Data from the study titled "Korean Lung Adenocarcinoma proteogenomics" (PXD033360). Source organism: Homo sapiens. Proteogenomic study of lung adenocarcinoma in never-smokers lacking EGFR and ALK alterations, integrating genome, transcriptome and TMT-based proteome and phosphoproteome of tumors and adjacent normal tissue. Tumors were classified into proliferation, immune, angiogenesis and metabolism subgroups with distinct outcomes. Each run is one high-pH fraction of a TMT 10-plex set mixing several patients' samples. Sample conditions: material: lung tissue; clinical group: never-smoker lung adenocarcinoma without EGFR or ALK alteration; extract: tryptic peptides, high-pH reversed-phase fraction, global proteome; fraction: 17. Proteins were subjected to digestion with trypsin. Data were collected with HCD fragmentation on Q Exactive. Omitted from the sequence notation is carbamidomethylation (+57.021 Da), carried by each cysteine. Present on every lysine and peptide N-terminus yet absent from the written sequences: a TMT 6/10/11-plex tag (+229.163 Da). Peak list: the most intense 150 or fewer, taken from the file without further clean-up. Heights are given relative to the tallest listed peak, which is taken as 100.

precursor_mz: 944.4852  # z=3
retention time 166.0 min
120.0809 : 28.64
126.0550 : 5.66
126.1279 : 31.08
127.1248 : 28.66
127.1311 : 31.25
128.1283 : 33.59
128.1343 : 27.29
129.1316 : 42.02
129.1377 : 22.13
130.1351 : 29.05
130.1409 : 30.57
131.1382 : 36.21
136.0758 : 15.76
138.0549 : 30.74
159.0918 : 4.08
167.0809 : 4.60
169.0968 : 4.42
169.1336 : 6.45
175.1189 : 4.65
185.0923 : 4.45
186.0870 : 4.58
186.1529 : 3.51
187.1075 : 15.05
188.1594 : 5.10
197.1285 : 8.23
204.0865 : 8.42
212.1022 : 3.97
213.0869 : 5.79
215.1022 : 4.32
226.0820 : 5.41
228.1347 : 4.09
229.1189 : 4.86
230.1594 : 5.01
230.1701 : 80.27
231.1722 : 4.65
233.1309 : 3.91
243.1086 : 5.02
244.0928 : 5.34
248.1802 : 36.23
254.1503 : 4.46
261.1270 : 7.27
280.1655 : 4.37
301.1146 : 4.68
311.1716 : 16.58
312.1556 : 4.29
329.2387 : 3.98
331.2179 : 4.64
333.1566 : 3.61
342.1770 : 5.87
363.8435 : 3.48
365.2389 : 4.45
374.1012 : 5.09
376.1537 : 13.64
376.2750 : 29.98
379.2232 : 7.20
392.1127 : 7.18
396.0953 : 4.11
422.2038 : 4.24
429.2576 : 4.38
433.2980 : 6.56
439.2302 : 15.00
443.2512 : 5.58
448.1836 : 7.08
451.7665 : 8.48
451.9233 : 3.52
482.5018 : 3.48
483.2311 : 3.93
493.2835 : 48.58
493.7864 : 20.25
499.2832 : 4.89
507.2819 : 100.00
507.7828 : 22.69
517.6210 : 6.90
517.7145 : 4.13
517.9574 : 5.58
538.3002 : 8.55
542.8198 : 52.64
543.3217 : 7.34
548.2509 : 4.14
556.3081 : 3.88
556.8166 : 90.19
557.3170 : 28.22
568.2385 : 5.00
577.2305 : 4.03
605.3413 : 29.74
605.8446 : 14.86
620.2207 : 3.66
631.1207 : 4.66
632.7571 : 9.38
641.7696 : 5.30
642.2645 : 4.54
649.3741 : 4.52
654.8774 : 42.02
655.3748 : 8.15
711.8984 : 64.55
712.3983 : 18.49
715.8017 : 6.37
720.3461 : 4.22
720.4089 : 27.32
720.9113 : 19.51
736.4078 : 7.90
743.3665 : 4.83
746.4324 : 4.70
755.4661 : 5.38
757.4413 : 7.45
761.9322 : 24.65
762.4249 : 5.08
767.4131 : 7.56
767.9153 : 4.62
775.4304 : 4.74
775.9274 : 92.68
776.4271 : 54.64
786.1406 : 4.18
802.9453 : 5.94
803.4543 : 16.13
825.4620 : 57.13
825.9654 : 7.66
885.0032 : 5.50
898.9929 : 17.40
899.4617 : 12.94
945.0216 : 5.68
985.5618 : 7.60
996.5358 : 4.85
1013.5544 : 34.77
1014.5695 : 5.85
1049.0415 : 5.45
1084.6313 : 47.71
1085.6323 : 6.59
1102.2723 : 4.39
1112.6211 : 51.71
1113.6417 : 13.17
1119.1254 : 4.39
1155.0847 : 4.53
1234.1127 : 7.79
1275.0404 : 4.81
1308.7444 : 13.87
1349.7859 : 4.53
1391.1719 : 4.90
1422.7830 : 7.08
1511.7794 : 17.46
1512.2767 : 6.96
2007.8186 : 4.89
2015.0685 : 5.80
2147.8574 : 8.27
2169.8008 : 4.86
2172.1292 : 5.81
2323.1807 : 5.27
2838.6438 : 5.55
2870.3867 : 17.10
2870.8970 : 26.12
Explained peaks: 120.0809 F immonium | 126.1279 tag reporter | 127.1248 tag reporter | 127.1311 tag reporter | 128.1283 tag reporter | 128.1343 tag reporter | 129.1316 tag reporter | 129.1377 tag reporter | 130.1351 tag reporter | 130.1409 tag reporter | 131.1382 tag reporter | 169.1336 internal VP-28 | 186.0870 internal GQ | 187.1075 internal DV-28 | 197.1285 internal VP | 215.1022 internal DV | 228.1347 internal QV | 229.1189 internal ID | 230.1701 intact tag | 231.1722 intact tag 13C | 233.1309 internal M(+15.99)I-28 | 243.1086 internal NQ | 244.0928 internal QD | 261.1270 internal M(+15.99)I | 301.1146 internal GQD | 311.1716 internal PVN | 331.2179 a1 | 333.1566 internal FGQ | 342.1770 internal VNQ | 374.1012 internal DEM(+15.99)-18 | 376.1537 internal M(+15.99)ID | 379.2232 b4^2 | 392.1127 internal DEM(+15.99) | 439.2302 internal PVNQ | 443.2512 b5^2 | 448.1836 internal FGQD | 507.2819 b6^2 | 507.7828 b6^2 13C | 538.3002 internal PVNQV | 556.8166 b7^2 | 557.3170 b7^2 13C | 605.3413 b8^2 | 605.8446 b8^2 13C | 654.8774 b9^2 | 655.3748 b9^2 13C | 711.8984 b10^2 | 712.3983 b10^2 13C | 757.4413 b4 | 767.4131 b11-17^2 | 767.9153 b11-17^2 13C | 775.9274 b11^2 | 776.4271 b11^2 13C | 825.4620 b12^2 | 825.9654 b12^2 13C | 898.9929 b13^2 | 985.5618 a6 | 996.5358 b6-17 | 1013.5544 b6 | 1049.0415 b16^2 | 1084.6313 a7 | 1085.6323 a7 13C | 1112.6211 b7 | 1308.7444 b9 | 1422.7830 b10
Best match: ERLEQQVPVNQVFGQDEM(+15.99)IDVI (0.98)
Formula: C120[13C]4H200N31[15N]O41S; Calculated mass: 2830.4374 Da; Intensity explained: 65%; Cleavages seen: 11 of 21; Species: Homo sapiens; Observed mass: 2830.434 Da; Cleavage: one end was not made by the enzyme; Residues whose order the peaks leave open: E1-E4, G14-D16, E17-I22